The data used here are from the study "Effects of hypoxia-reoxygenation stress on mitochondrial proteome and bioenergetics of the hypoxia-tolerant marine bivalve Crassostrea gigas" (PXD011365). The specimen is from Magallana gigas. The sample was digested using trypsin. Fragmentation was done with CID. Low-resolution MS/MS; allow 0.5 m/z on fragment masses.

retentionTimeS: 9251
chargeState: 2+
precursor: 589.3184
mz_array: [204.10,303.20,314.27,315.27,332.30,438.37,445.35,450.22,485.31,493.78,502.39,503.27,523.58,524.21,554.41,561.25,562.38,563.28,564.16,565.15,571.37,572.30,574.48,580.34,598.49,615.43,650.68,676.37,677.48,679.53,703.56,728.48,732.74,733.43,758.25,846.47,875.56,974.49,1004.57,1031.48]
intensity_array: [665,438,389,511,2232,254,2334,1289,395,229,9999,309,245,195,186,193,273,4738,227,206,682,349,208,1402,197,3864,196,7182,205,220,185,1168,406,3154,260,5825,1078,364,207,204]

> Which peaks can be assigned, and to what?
[(204.10, "y2"), (303.20, "b2"), (314.27, "y3-H2O"), (315.27, "y3-NH3"), (332.30, "y3"), (438.37, "y8 2+"), (445.35, "y4"), (450.22, "b3"), (485.31, "y5-NH3"), (493.78, "y9-H2O 2+"), (502.39, "y5"), (503.27, "y5 13C"), (563.28, "b4"), (564.16, "b4 13C"), (580.34, "prec-H2O 2+"), (615.43, "y6"), (676.37, "b5"), (677.48, "b5 13C"), (728.48, "y7"), (733.43, "b6"), (846.47, "b7"), (875.56, "y8"), (974.49, "b8"), (1004.57, "y9"), (1031.48, "b9")]

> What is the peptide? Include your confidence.
[Acetyl]-MEFLIGIQGK (0.99)

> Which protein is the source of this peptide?
Proteasome subunit beta (CGI_10003170, K1PDC6), residues 1 to 10; the same sequence is also encoded elsewhere (other genes: 1).

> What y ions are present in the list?
y2, y3, y4, y5, y6, y7, y8 and y9.

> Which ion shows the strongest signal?
The signal at m/z 502.39 corresponds to y5, namely the last 5 residues (GIQGK), charge 1+.